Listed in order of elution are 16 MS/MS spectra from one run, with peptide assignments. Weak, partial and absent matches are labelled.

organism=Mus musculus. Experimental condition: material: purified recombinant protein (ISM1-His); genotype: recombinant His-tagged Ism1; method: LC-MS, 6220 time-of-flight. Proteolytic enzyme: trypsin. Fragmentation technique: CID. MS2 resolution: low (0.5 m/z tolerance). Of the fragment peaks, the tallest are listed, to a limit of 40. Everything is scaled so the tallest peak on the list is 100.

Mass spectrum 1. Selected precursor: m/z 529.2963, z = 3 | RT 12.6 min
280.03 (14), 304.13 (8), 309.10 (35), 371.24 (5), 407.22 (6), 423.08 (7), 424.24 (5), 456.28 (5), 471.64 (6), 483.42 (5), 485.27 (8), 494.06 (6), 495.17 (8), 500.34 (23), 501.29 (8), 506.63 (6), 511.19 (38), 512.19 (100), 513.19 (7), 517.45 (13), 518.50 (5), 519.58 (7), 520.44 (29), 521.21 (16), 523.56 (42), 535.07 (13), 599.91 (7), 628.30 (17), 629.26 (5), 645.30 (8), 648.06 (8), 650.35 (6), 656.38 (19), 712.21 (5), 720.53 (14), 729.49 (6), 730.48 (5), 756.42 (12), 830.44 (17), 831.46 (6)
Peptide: RLTEQKGEQQIQK
Confidence: 90%
Modifications: none
Precursor mass error: +5.5 ppm
Measured neutral mass: 1584.867 Da
Annotation:
280.03 14 ?
304.13 8 ?
309.10 35 ?
371.24 5 ?
407.22 6 ?
423.08 7 ?
424.24 5 ?
456.28 5 ?
471.64 6 ?
483.42 5 ?
485.27 8 ?
494.06 6 ?
495.17 8 ?
500.34 23 b4
501.29 8 b4 isotope
506.63 6 ?
511.19 38 ?
512.19 100 ?
513.19 7 ?
517.45 13 ?
518.50 5 ?
519.58 7 ?
520.44 29 ?
521.21 16 ?
523.56 42 precursor-H2O+++
535.07 13 ?
599.91 7 ?
628.30 17 b5
629.26 5 b5 isotope
645.30 8 ?
648.06 8 ?
650.35 6 ?
656.38 19 b11++
712.21 5 ?
720.53 14 b12++
729.49 6 ?
730.48 5 ?
756.42 12 b6
830.44 17 y7
831.46 6 y7 isotope

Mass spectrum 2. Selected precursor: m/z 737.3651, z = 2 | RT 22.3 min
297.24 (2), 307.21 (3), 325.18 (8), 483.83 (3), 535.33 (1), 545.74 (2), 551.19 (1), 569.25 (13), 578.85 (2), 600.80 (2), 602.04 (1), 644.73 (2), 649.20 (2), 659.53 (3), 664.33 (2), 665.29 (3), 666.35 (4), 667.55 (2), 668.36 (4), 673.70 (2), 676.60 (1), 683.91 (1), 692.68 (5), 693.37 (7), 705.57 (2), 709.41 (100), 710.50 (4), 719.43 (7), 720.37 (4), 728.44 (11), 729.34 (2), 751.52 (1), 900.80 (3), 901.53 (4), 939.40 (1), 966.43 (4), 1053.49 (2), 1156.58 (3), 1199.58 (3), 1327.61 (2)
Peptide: WM[+15.9949]SC[+71.0371]KSEFLKK
Confidence: 90%
Measured neutral mass: 1472.716 Da
Annotation:
297.24 2 ?
307.21 3 ?
325.18 8 ?
483.83 3 ?
535.33 1 y4
545.74 2 ?
551.19 1 ?
569.25 13 ?
578.85 2 ?
600.80 2 ?
602.04 1 ?
644.73 2 ?
649.20 2 ?
659.53 3 ?
664.33 2 ?
665.29 3 ?
666.35 4 ?
667.55 2 ?
668.36 4 ?
673.70 2 ?
676.60 1 ?
683.91 1 ?
692.68 5 ?
693.37 7 ?
705.57 2 ?
709.41 100 ?
710.50 4 ?
719.43 7 ?
720.37 4 ?
728.44 11 precursor-H2O++
729.34 2 ?
751.52 1 ?
900.80 3 ?
901.53 4 ?
939.40 1 b7
966.43 4 ?
1053.49 2 y8
1156.58 3 ?
1199.58 3 b9
1327.61 2 b10

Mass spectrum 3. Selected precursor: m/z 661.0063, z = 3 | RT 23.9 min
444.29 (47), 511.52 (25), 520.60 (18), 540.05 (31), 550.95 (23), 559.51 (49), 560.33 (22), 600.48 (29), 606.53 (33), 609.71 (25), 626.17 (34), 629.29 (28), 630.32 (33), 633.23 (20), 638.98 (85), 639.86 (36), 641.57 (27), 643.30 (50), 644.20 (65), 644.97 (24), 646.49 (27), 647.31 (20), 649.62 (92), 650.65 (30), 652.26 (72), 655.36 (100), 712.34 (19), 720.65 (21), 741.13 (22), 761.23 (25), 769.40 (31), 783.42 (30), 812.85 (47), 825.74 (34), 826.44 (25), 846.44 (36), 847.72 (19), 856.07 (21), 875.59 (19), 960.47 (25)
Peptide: NRHEKVQENC[+71.0371]IDLVGR
Confidence: 90%
Measured neutral mass: 1979.997 Da
Annotation:
444.29 47 y4
511.52 25 b8++
520.60 18 ?
540.05 31 ?
550.95 23 ?
559.51 49 y5
560.33 22 y5 isotope
600.48 29 y10-H2O++
606.53 33 ?
609.71 25 y10++
626.17 34 ?
629.29 28 ?
630.32 33 ?
633.23 20 ?
638.98 85 ?
639.86 36 ?
641.57 27 ?
643.30 50 ?
644.20 65 ?
644.97 24 ?
646.49 27 b10-H2O++
647.31 20 ?
649.62 92 ?
650.65 30 ?
652.26 72 ?
655.36 100 ?
712.34 19 b11++
720.65 21 ?
741.13 22 ?
761.23 25 ?
769.40 31 b12++
783.42 30 ?
812.85 47 ?
825.74 34 b13++
826.44 25 ?
846.44 36 y7
847.72 19 ?
856.07 21 y14++
875.59 19 b14++
960.47 25 y8

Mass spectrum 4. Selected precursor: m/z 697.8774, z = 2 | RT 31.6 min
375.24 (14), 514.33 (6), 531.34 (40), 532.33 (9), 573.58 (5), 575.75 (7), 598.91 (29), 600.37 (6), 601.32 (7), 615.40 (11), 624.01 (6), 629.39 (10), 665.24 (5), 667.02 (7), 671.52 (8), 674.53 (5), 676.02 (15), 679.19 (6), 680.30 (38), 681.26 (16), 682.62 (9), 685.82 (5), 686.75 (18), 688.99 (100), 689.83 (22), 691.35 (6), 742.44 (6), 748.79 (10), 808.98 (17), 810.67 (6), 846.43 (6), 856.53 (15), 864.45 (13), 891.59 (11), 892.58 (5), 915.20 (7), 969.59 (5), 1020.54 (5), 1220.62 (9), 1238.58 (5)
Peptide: not identified
Measured neutral mass: 1393.740 Da

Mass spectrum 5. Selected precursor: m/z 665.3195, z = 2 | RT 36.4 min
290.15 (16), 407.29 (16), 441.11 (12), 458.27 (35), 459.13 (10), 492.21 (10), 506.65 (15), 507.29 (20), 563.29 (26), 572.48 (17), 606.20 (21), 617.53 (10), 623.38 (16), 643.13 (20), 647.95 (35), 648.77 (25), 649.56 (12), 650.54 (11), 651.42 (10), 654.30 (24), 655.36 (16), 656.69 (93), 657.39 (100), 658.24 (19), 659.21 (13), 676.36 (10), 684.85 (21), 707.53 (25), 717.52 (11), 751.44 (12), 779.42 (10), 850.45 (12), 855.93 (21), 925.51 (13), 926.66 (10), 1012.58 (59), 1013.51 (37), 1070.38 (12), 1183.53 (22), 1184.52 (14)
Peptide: WMSC[+71.0371]KSEFLK
Confidence: 90%
Measured neutral mass: 1328.624 Da
Annotation:
290.15 16 a2
407.29 16 y3
441.11 12 ?
458.27 35 ?
459.13 10 ?
492.21 10 ?
506.65 15 ?
507.29 20 ?
563.29 26 ?
572.48 17 y9++
606.20 21 ?
617.53 10 ?
623.38 16 y5
643.13 20 ?
647.95 35 ?
648.77 25 ?
649.56 12 ?
650.54 11 ?
651.42 10 ?
654.30 24 ?
655.36 16 ?
656.69 93 precursor-H2O++
657.39 100 ?
658.24 19 ?
659.21 13 ?
676.36 10 ?
684.85 21 ?
707.53 25 ?
717.52 11 ?
751.44 12 y6
779.42 10 ?
850.45 12 ?
855.93 21 ?
925.51 13 y7
926.66 10 y7 isotope
1012.58 59 y8
1013.51 37 y8 isotope
1070.38 12 b8
1183.53 22 b9
1184.52 14 b9 isotope

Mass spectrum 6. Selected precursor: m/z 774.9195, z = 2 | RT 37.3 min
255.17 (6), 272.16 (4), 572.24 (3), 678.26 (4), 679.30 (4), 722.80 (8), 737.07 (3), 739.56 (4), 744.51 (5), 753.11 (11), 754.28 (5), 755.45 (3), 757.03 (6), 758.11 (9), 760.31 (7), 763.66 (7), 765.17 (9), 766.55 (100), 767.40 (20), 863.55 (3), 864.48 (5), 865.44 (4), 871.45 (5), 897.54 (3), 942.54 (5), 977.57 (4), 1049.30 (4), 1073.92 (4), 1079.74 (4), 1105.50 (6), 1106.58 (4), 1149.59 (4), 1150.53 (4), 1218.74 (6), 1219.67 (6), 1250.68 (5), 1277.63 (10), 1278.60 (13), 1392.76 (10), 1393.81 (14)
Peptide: RC[+71.0371]LYASVLTAQPR
Confidence: 90%
Measured neutral mass: 1547.824 Da
Annotation:
255.17 6 y2-NH3
272.16 4 y2
572.24 3 y5
678.26 4 b5
679.30 4 ?
722.80 8 ?
737.07 3 ?
739.56 4 ?
744.51 5 ?
753.11 11 ?
754.28 5 ?
755.45 3 ?
757.03 6 ?
758.11 9 ?
760.31 7 ?
763.66 7 ?
765.17 9 ?
766.55 100 ?
767.40 20 ?
863.55 3 ?
864.48 5 b7
865.44 4 ?
871.45 5 y8
897.54 3 ?
942.54 5 y9
977.57 4 b8
1049.30 4 ?
1073.92 4 ?
1079.74 4 ?
1105.50 6 y10
1106.58 4 y10 isotope
1149.59 4 b10
1150.53 4 b10 isotope
1218.74 6 y11
1219.67 6 ?
1250.68 5 ?
1277.63 10 b11
1278.60 13 ?
1392.76 10 y12
1393.81 14 ?

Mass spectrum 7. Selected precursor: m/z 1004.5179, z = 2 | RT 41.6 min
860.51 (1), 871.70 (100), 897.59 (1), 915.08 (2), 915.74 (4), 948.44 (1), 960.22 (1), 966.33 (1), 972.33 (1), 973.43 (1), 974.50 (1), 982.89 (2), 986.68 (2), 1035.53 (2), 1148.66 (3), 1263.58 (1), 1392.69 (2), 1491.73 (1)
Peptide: TLSSKVEDLSTC[+71.0371]NDLIAK
Confidence: 90%
Measured neutral mass: 2007.021 Da
Annotation:
860.51 1 ?
871.70 100 ?
897.59 1 ?
915.08 2 ?
915.74 4 ?
948.44 1 y8
960.22 1 ?
966.33 1 ?
972.33 1 ?
973.43 1 ?
974.50 1 ?
982.89 2 ?
986.68 2 ?
1035.53 2 ?
1148.66 3 y10
1263.58 1 ?
1392.69 2 y12
1491.73 1 ?

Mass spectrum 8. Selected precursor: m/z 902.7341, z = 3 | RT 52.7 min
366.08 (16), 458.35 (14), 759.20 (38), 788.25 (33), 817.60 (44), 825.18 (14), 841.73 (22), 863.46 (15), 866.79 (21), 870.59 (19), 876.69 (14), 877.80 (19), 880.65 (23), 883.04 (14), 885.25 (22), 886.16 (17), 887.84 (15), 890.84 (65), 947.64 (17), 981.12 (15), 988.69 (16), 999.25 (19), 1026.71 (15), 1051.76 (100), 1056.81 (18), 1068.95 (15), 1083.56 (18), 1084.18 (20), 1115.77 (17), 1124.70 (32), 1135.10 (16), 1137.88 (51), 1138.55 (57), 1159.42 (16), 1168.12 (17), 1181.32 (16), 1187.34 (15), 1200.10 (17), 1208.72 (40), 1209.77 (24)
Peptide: no confident match
Measured neutral mass: 2705.180 Da

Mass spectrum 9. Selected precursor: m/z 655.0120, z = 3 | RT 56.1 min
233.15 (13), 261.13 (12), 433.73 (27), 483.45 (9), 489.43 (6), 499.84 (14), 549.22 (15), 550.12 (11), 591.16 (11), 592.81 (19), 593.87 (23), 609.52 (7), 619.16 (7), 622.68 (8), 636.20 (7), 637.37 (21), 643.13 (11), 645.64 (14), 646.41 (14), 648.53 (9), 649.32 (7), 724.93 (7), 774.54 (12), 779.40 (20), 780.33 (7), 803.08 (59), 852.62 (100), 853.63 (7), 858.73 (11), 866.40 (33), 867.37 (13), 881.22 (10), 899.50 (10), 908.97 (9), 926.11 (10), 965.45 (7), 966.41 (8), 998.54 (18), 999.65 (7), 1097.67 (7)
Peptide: VLGQLTETGVVSPEQFMK
Confidence: 60%
Other possibilities: something else, 40%
Measured neutral mass: 1962.014 Da
Annotation:
233.15 13 ?
261.13 12 y2-NH3
433.73 27 y7++
483.45 9 y8++ or a5
489.43 6 ?
499.84 14 b10++
549.22 15 b11++
550.12 11 ?
591.16 11 ?
592.81 19 b12++
593.87 23 ?
609.52 7 ?
619.16 7 ?
622.68 8 ?
636.20 7 ?
637.37 21 ?
643.13 11 ?
645.64 14 ?
646.41 14 ?
648.53 9 ?
649.32 7 ?
724.93 7 ?
774.54 12 y14-H2O++
779.40 20 y6
780.33 7 y6 isotope
803.08 59 ?
852.62 100 ?
853.63 7 ?
858.73 11 ?
866.40 33 y7
867.37 13 y7 isotope
881.22 10 ?
899.50 10 b9
908.97 9 b17++
926.11 10 ?
965.45 7 y8
966.41 8 ?
998.54 18 b10
999.65 7 b10 isotope
1097.67 7 b11

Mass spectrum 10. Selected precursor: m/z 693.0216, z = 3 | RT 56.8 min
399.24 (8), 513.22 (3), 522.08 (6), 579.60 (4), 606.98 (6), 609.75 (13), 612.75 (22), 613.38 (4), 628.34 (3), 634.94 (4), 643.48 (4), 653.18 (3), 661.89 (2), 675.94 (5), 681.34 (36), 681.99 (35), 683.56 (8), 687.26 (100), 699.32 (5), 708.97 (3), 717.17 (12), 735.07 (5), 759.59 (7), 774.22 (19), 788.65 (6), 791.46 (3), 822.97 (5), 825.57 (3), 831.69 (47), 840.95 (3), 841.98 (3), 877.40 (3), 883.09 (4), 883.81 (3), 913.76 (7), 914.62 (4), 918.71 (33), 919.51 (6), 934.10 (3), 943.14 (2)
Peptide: QLC[+71.0371]DNAGFDATNILNKLR
Confidence: 90%
Measured neutral mass: 2076.043 Da
Annotation:
399.24 8 y3-NH3 or b3-NH3
513.22 3 ?
522.08 6 ?
579.60 4 ?
606.98 6 ?
609.75 13 ?
612.75 22 y16+++
613.38 4 ?
628.34 3 ?
634.94 4 ?
643.48 4 y5
653.18 3 ?
661.89 2 ?
675.94 5 ?
681.34 36 y12++
681.99 35 ?
683.56 8 ?
687.26 100 precursor-H2O+++
699.32 5 b6-NH3
708.97 3 ?
717.17 12 y13++
735.07 5 ?
759.59 7 ?
774.22 19 y14++ or b14++
788.65 6 ?
791.46 3 ?
822.97 5 ?
825.57 3 ?
831.69 47 y15++ or b15++
840.95 3 ?
841.98 3 ?
877.40 3 ?
883.09 4 ?
883.81 3 ?
913.76 7 ?
914.62 4 ?
918.71 33 y16++
919.51 6 ?
934.10 3 ?
943.14 2 ?

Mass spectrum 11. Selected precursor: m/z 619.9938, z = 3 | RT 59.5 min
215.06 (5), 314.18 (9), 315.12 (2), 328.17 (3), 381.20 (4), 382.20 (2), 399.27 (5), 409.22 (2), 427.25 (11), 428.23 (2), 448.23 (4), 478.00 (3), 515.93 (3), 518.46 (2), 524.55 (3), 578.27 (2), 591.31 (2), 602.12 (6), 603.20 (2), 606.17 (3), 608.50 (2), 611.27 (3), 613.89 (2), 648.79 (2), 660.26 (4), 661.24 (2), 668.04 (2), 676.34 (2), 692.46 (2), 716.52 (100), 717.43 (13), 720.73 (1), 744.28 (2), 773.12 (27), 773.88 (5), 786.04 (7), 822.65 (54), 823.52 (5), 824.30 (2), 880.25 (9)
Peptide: VDVLPWIIC[+71.0371]KGDWSR
Confidence: 90%
Measured neutral mass: 1856.960 Da
Annotation:
215.06 5 b2
314.18 9 b3
315.12 2 ?
328.17 3 ?
381.20 4 ?
382.20 2 ?
399.27 5 a4
409.22 2 b4-H2O
427.25 11 b4
428.23 2 b4 isotope
448.23 4 y3
478.00 3 ?
515.93 3 ?
518.46 2 ?
524.55 3 ?
578.27 2 ?
591.31 2 ?
602.12 6 ?
603.20 2 ?
606.17 3 ?
608.50 2 ?
611.27 3 ?
613.89 2 ?
648.79 2 ?
660.26 4 ?
661.24 2 ?
668.04 2 y10++
676.34 2 ?
692.46 2 ?
716.52 100 y11++
717.43 13 ?
720.73 1 ?
744.28 2 ?
773.12 27 y12++
773.88 5 ?
786.04 7 ?
822.65 54 y13++
823.52 5 b7
824.30 2 ?
880.25 9 y14++

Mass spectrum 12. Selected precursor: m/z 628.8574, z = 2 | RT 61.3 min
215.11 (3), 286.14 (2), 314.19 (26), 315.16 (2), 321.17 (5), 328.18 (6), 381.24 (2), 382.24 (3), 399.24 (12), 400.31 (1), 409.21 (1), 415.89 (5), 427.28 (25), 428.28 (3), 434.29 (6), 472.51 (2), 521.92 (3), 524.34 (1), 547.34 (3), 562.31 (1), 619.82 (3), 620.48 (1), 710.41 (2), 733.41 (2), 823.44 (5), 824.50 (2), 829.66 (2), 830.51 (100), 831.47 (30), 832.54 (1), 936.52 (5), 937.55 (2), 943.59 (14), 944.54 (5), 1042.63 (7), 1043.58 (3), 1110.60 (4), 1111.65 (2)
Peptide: VDVLPWIIC[+71.0371]K
Confidence: 90%
Measured neutral mass: 1255.700 Da
Annotation:
215.11 3 b2
286.14 2 a3
314.19 26 b3
315.16 2 ?
321.17 5 y2
328.18 6 ?
381.24 2 ?
382.24 3 ?
399.24 12 a4
400.31 1 ?
409.21 1 b4-H2O
415.89 5 y6++
427.28 25 b4
428.28 3 b4 isotope
434.29 6 y3
472.51 2 y7++
521.92 3 y8++
524.34 1 b5
547.34 3 y4
562.31 1 ?
619.82 3 precursor-H2O++
620.48 1 ?
710.41 2 b6
733.41 2 ?
823.44 5 b7
824.50 2 b7 isotope
829.66 2 ?
830.51 100 y6
831.47 30 y6 isotope
832.54 1 ?
936.52 5 b8
937.55 2 b8 isotope
943.59 14 y7
944.54 5 y7 isotope
1042.63 7 y8
1043.58 3 y8 isotope
1110.60 4 b9
1111.65 2 b9 isotope

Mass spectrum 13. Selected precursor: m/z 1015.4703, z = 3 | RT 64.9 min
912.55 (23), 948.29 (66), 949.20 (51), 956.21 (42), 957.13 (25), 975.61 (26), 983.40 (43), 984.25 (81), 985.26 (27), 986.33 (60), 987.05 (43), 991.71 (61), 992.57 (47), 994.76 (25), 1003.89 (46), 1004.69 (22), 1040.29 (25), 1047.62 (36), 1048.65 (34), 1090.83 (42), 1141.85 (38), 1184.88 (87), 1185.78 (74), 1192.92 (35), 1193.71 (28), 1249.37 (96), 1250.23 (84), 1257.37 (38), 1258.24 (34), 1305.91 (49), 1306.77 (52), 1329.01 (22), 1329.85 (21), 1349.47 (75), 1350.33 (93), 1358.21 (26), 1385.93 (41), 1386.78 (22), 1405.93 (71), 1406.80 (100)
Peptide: SM[+15.9949]LSLESTTLAAQHC[+71.0371]C[+71.0371]YGDNMQLITR
Confidence: 90%
Measured neutral mass: 3043.389 Da
Annotation:
912.55 23 y14++
948.29 66 ?
949.20 51 ?
956.21 42 ?
957.13 25 ?
975.61 26 ?
983.40 43 y16++
984.25 81 ?
985.26 27 ?
986.33 60 ?
987.05 43 ?
991.71 61 ?
992.57 47 ?
994.76 25 ?
1003.89 46 ?
1004.69 22 ?
1040.29 25 y17++
1047.62 36 y9
1048.65 34 ?
1090.83 42 y18++
1141.85 38 ?
1184.88 87 y20++
1185.78 74 ?
1192.92 35 ?
1193.71 28 ?
1249.37 96 y21++
1250.23 84 ?
1257.37 38 ?
1258.24 34 ?
1305.91 49 y22++
1306.77 52 ?
1329.01 22 b23++
1329.85 21 ?
1349.47 75 y23++ or b13
1350.33 93 ?
1358.21 26 ?
1385.93 41 ?
1386.78 22 ?
1405.93 71 y24++
1406.80 100 ?

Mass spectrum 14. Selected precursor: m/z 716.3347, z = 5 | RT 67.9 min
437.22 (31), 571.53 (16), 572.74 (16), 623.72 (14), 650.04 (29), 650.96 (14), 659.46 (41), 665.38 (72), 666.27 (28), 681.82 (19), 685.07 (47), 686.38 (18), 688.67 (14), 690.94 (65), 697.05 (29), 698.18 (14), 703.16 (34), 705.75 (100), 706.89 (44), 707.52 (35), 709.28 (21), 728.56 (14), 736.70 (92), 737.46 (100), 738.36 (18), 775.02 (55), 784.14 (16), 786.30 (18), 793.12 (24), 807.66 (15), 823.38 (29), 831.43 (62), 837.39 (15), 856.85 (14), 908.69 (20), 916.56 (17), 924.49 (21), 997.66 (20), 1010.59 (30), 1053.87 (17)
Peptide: YMHKVINDLPSC[+71.0371]PC[+71.0371]SYPTEVAYSTADIFDR
Confidence: 90%
Measured neutral mass: 3576.637 Da
Annotation:
437.22 31 y3
571.53 16 ?
572.74 16 ?
623.72 14 ?
650.04 29 b11++
650.96 14 ?
659.46 41 b5
665.38 72 y5
666.27 28 y5 isotope
681.82 19 ?
685.07 47 ?
686.38 18 ?
688.67 14 ?
690.94 65 ?
697.05 29 ?
698.18 14 ?
703.16 34 ?
705.75 100 ?
706.89 44 ?
707.52 35 ?
709.28 21 ?
728.56 14 ?
736.70 92 ?
737.46 100 ?
738.36 18 ?
775.02 55 ?
784.14 16 ?
786.30 18 ?
793.12 24 y14++
807.66 15 ?
823.38 29 ?
831.43 62 b21+++
837.39 15 y7
856.85 14 ?
908.69 20 ?
916.56 17 ?
924.49 21 y8
997.66 20 b16++
1010.59 30 ?
1053.87 17 y18++

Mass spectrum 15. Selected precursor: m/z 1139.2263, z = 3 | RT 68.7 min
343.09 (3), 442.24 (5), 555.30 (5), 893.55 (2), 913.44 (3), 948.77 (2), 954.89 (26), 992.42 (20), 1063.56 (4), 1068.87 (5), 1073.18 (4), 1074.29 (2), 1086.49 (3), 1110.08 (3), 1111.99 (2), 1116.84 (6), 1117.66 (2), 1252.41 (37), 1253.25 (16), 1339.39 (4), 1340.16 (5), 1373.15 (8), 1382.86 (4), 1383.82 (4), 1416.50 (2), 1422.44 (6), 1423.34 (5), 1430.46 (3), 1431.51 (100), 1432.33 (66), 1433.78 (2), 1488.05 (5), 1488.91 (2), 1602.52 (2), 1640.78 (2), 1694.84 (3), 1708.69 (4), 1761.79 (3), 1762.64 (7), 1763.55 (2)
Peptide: VINDLPSC[+71.0371]PC[+71.0371]SYPTEVAYSTADIFDRIKR
Confidence: 90%
Measured neutral mass: 3414.657 Da
Annotation:
343.09 3 ?
442.24 5 b4
555.30 5 b5
893.55 2 ?
913.44 3 b8
948.77 2 ?
954.89 26 y24+++
992.42 20 b9-H2O or y25+++
1063.56 4 ?
1068.87 5 ?
1073.18 4 y18++
1074.29 2 ?
1086.49 3 ?
1110.08 3 ?
1111.99 2 ?
1116.84 6 y19++
1117.66 2 ?
1252.41 37 y21++
1253.25 16 ?
1339.39 4 y22++
1340.16 5 ?
1373.15 8 ?
1382.86 4 y23++
1383.82 4 ?
1416.50 2 b12-H2O
1422.44 6 ?
1423.34 5 ?
1430.46 3 ?
1431.51 100 y24++
1432.33 66 ?
1433.78 2 ?
1488.05 5 y25++
1488.91 2 ?
1602.52 2 y27++
1640.78 2 ?
1694.84 3 ?
1708.69 4 ?
1761.79 3 b15
1762.64 7 ?
1763.55 2 ?

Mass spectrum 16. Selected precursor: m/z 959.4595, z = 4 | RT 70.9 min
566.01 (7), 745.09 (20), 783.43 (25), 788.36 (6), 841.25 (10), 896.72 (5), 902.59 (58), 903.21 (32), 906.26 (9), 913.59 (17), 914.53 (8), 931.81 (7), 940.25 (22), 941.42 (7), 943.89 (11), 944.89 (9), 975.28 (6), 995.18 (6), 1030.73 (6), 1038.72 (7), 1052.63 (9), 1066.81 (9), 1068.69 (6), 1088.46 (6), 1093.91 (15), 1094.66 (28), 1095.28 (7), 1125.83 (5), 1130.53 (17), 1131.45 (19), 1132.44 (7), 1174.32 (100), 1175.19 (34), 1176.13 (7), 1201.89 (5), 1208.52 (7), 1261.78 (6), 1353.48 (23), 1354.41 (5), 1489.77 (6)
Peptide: YM[+15.9949]HKVINDLPSC[+71.0371]PC[+71.0371]SYPTEVAYSTADIFDRIK
Confidence: 90%
Measured neutral mass: 3833.809 Da
Annotation:
566.01 7 b9++
745.09 20 ?
783.43 25 y20+++
788.36 6 b6
841.25 10 y21+++
896.72 5 ?
902.59 58 y23+++ or b7
903.21 32 ?
906.26 9 y7
913.59 17 y16++
914.53 8 ?
931.81 7 ?
940.25 22 y24+++
941.42 7 ?
943.89 11 ?
944.89 9 ?
975.28 6 ?
995.18 6 y17++
1030.73 6 ?
1038.72 7 y18++
1052.63 9 ?
1066.81 9 ?
1068.69 6 ?
1088.46 6 ?
1093.91 15 ?
1094.66 28 ?
1095.28 7 ?
1125.83 5 y19++
1130.53 17 b9
1131.45 19 ?
1132.44 7 ?
1174.32 100 y20++
1175.19 34 ?
1176.13 7 ?
1201.89 5 ?
1208.52 7 ?
1261.78 6 ?
1353.48 23 y23++
1354.41 5 ?
1489.77 6 ?